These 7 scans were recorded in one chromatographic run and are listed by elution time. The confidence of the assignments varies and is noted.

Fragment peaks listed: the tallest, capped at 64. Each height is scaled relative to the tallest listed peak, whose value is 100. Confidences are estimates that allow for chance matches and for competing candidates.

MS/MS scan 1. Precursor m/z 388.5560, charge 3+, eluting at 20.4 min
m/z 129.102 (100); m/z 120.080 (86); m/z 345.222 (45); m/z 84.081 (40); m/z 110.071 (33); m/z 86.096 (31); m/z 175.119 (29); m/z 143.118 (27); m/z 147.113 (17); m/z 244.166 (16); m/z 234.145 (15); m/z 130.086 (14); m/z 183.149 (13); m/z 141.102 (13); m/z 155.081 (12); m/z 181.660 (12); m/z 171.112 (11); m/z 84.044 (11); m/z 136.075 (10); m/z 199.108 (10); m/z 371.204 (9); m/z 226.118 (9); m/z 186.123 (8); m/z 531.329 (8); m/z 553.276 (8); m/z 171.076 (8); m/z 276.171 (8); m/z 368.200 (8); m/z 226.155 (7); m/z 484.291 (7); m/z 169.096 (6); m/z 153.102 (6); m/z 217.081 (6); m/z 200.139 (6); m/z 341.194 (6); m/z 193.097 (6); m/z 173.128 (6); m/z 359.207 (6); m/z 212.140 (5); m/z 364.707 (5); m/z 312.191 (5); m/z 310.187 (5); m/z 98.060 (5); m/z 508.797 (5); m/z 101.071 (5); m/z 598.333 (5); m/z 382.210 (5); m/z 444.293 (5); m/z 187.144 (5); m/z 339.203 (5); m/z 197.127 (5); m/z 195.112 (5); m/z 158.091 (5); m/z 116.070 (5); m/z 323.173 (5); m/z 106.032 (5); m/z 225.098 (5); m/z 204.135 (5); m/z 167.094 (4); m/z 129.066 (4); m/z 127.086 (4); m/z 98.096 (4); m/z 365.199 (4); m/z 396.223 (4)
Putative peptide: FKKGD[Carbamidomethyl]SVGLR
Confidence: weak, 50%
Not ruled out: FKK[Carbamidomethyl]GDSVGLR, very weak, 20%
Too few site-determining ions to place the modification firmly.
Peak annotations, taking the likeliest candidate: immonium K-NH3 (84.081), immonium L/I (86.096), immonium F (120.080), y1-NH3 (158.091), y1 (175.119), b2 (276.171), y3 (345.222), y4 (444.293), y9²⁺ (508.797), y5 (531.329)

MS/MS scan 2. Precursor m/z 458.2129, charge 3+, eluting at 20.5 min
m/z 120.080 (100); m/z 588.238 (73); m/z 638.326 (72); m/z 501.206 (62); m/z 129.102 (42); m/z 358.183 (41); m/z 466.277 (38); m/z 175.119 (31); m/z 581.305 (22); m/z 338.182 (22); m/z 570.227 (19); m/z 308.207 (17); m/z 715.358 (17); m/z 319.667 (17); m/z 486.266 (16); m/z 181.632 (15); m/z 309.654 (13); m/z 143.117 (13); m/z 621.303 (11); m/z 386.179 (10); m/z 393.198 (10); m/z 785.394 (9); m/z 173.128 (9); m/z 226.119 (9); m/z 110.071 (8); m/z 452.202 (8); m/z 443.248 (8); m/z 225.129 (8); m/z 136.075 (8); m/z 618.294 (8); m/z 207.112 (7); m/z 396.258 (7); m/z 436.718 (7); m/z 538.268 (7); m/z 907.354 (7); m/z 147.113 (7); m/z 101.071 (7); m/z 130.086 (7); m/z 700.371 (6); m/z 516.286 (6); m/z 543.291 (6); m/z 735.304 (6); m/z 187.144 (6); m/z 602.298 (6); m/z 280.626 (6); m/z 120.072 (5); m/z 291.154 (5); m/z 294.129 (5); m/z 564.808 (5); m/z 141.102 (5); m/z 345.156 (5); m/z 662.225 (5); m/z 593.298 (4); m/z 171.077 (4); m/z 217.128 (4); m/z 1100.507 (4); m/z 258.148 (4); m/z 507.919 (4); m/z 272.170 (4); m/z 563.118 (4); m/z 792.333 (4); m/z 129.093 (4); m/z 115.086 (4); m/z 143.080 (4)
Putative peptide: [Carbamidomethyl]-RGDDSFGDKYR
Confidence: very weak, 35%
Not ruled out: RGD[Carbamidomethyl]DSFGDKYR, very weak, 30%
Too few site-determining ions to place the modification firmly.
Peak annotations, taking the likeliest candidate: immonium F (120.080), immonium Y (136.075), y1 (175.119), y3-NH3²⁺ (225.129), y4²⁺ (291.154), y5²⁺ (319.667), y2 (338.182), a3 (358.183), b3 (386.179), y6²⁺ (393.198), y7²⁺ (436.718), y3 (466.277), b4 (501.206), b5-H2O (570.227), y4 (581.305), b5 (588.238), y5-NH3 (621.303), y5 (638.326), b6 (735.304), y6 (785.394), b7 (792.333), b8 (907.354)

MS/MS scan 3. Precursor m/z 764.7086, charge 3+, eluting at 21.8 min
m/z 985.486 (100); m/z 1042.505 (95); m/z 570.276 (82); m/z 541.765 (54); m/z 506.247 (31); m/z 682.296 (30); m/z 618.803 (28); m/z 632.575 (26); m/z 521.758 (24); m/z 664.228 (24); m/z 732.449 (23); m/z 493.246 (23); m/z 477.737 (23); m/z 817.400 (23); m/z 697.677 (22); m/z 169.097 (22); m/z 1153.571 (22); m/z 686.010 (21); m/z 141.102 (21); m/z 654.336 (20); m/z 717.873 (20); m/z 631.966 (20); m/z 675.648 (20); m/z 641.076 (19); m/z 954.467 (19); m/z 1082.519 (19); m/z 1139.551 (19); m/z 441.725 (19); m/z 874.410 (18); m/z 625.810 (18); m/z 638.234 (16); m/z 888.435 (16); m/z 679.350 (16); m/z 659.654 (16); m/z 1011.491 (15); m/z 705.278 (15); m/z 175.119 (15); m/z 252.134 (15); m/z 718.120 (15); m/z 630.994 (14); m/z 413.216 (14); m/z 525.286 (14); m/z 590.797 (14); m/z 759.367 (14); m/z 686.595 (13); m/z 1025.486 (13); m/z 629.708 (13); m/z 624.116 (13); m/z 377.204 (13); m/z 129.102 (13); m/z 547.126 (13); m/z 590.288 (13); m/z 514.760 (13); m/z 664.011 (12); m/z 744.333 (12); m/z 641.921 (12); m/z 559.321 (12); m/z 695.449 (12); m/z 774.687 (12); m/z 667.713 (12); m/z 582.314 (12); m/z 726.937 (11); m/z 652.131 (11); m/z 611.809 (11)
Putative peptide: TSTLRH[Carbamidomethyl]EEQPAPAYEVHNR
Confidence: very weak, 35%
Not ruled out: [Carbamidomethyl]-TSTLRHEEQPAPAYEVHNR, very weak, 15%; TSTLRHE[Carbamidomethyl]EQPAPAYEVHNR, very weak, 10%; TSTLRHEE[Carbamidomethyl]QPAPAYEVHNR, very weak, 10%
Too few site-determining ions to place the modification firmly.
Peak annotations, taking the likeliest candidate: y1 (175.119), b6²⁺ (377.204), b7²⁺ (441.725), y8²⁺ (493.246), b8²⁺ (506.247), y4 (525.286), b5 (559.321), b9²⁺ (570.276), b10²⁺ (618.803), y5 (654.336), y6 (817.400), y7 (888.435), y8 (985.486), b8 (1011.491), b9 (1139.551), y10 (1153.571)

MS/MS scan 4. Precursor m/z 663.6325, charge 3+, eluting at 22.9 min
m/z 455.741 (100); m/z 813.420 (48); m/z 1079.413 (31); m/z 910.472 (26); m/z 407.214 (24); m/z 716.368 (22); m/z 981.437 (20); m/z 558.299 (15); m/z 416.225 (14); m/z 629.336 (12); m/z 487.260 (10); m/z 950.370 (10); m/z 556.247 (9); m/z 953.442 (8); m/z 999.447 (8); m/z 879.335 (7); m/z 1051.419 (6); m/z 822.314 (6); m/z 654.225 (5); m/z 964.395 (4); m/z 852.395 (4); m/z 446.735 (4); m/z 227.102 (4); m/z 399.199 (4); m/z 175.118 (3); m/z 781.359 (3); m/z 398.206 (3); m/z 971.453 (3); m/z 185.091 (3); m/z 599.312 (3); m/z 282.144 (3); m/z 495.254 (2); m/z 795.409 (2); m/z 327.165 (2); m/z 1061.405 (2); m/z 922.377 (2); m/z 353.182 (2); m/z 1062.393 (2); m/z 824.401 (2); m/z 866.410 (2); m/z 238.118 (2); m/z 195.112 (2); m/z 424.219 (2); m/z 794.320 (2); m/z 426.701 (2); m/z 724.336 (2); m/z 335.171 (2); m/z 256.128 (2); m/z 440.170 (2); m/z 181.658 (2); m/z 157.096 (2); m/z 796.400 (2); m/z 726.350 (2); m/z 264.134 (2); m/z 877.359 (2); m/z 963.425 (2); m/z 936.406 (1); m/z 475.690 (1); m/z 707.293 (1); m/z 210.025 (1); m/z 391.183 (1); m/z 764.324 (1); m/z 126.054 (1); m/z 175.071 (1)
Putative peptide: DSGARS[Phospho]PAGAEPPSAAAPSGR
Confidence: moderate, 65%
Not ruled out: DS[Phospho]GARSPAGAEPPSAAAPSGR, very weak, 30%
Too few site-determining ions to place the modification firmly.
Protein match: Mitogen-activated protein kinase kinase kinase 1 (Map3k1, P53349)
Peak annotations, taking the likeliest candidate: internal-PS-CO (157.096), a2 (175.071), y1 (175.118), internal-PS (185.091), internal-PP (195.112), internal-EP (227.102), internal-PSA-H2O (238.118), internal-PSA (256.128), internal-PPS-H2O (264.134), internal-PPS (282.144), internal-PSAA (327.165), internal-PPSA (353.182), b9-H3PO4²⁺ (391.183), y9-H2O²⁺ (398.206), y4-NH3 (399.199), y9²⁺ (407.214), y4 (416.225), internal-PPSAA (424.219), b10-H3PO4²⁺ (426.701), b9²⁺ (440.170), y10-H2O²⁺ (446.735), y10²⁺ (455.741), b10²⁺ (475.690), y5 (487.260), internal-PPSAAA (495.254), b6-H3PO4 (556.247), y6 (558.299), y7 (629.336), b6 (654.225), b15-H2O²⁺ (707.293), y8 (716.368), b8-H3PO4 (724.336), b9-H3PO4 (781.359), a8 (794.320), y9-H2O (795.409), y9-NH3 (796.400), y9 (813.420), b8 (822.314), b10-H3PO4 (852.395), b9 (879.335), y10 (910.472), a10 (922.377), b10 (950.370), b11-H3PO4 (981.437), a11 (1051.419), b11-H2O (1061.405), b11-NH3 (1062.393), b11 (1079.413)

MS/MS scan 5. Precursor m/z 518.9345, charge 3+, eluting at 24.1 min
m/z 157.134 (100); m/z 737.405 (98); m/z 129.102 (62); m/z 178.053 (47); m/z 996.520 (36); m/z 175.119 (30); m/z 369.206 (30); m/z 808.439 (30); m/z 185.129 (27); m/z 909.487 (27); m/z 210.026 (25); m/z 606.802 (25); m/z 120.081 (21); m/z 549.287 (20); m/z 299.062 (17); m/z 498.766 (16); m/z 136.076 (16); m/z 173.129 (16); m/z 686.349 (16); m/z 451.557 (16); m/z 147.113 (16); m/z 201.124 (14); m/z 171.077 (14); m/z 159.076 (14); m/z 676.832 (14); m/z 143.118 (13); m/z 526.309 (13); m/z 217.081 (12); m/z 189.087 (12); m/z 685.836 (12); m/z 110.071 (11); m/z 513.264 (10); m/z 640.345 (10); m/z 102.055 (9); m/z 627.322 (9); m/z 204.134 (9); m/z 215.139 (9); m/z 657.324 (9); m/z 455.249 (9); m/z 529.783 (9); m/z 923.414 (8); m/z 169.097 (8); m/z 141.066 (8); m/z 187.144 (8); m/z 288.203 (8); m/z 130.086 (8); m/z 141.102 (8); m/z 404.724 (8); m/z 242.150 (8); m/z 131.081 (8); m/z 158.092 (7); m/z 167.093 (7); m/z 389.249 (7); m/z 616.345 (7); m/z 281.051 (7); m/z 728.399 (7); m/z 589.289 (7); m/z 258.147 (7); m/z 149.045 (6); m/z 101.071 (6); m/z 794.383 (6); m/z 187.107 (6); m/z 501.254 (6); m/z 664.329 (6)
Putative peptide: ALGTN[Deamidated]TSTAPNHTLR
Confidence: very strong, 99%
Modifications: deamidation on N5 | Error: +1.2 ppm | Cleavages seen: 13 of 14 | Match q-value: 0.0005 | Protein match: E3 SUMO-protein ligase RanBP2 (Ranbp2, Q9ERU9)
Peak annotations: immonium H (110.071), internal-GT-CO (131.081), internal-GT-H2O (141.066), internal-AP-CO (141.102), a2 (157.134), y1-NH3 (158.092), internal-GT (159.076), internal-AP (169.097), internal-TS-H2O (171.077), y1 (175.119), b2 (185.129), internal-TL-CO (187.144), internal-TS (189.087), internal-TL (215.139), internal-TN[Deamidated] (217.081), b3 (242.150), y2 (288.203), y6²⁺ (369.206), y3 (389.249), y7²⁺ (404.724), y8²⁺ (455.249), y9²⁺ (498.766), precursor-NH3³⁺ (513.264), y4 (526.309), y10²⁺ (549.287), y11²⁺ (606.802), y5 (640.345), y12²⁺ (657.324), y13-H2O²⁺ (676.832), y13²⁺ (685.836), y6 (737.405), y7 (808.439), y8 (909.487), y9 (996.520)

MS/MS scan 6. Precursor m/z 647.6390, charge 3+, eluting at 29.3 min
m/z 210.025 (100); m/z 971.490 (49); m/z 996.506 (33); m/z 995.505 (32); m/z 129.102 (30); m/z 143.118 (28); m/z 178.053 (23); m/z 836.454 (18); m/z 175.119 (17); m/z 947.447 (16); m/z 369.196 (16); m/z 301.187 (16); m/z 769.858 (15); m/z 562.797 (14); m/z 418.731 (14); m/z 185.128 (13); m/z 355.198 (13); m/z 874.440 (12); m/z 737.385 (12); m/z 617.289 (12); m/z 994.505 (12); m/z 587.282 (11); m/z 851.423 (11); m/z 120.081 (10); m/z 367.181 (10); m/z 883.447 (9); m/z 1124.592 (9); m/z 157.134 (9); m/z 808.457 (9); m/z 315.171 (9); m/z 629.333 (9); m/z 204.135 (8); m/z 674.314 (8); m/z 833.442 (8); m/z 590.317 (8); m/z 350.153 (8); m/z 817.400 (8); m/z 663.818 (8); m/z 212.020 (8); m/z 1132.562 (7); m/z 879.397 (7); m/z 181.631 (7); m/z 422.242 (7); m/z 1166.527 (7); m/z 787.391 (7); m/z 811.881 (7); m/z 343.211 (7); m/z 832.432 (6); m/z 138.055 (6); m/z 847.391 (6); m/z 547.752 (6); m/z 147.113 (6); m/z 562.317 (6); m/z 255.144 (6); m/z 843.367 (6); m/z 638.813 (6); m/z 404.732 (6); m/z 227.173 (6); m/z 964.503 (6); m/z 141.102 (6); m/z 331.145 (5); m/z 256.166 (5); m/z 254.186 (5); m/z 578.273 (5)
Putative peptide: LAAM[Oxidation]PDHTDVSLSPE[Carbamidomethyl]ER
Confidence: very weak, 20%
Not ruled out: LAAM[Oxidation]PDHTDVSLSPEE[Carbamidomethyl]R, very weak, 20%
Too few site-determining ions to place the modification firmly.
Peak annotations, taking the likeliest candidate: a2 (157.134), y1 (175.119), b2 (185.128), b3 (256.166), y4 (587.282), y11²⁺ (663.818), y5 (674.314), y13²⁺ (769.858), y6 (787.391), y14²⁺ (843.367), y7 (874.440)

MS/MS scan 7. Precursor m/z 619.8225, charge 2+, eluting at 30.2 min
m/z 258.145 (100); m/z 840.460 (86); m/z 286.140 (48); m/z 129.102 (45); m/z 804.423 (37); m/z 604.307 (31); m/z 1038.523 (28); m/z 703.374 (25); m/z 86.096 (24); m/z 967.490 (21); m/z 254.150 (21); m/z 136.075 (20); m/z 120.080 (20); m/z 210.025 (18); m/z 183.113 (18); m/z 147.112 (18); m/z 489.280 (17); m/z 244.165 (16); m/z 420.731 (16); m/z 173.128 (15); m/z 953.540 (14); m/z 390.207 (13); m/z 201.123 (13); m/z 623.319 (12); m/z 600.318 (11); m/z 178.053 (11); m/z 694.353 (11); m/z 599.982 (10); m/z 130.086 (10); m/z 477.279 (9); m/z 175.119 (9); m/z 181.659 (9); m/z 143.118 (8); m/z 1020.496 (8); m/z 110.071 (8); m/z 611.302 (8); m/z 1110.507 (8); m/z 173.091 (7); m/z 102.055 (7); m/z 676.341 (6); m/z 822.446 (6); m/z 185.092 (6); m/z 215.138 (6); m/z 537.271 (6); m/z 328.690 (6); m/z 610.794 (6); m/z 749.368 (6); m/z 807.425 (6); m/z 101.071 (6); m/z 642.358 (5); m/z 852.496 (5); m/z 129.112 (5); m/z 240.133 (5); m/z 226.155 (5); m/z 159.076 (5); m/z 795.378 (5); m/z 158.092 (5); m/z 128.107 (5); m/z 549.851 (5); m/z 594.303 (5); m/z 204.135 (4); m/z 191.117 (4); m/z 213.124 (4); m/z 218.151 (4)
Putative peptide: unknown

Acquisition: Species of origin: Mus musculus. Digested with trypsin. Setup: Orbitrap Eclipse, HCD.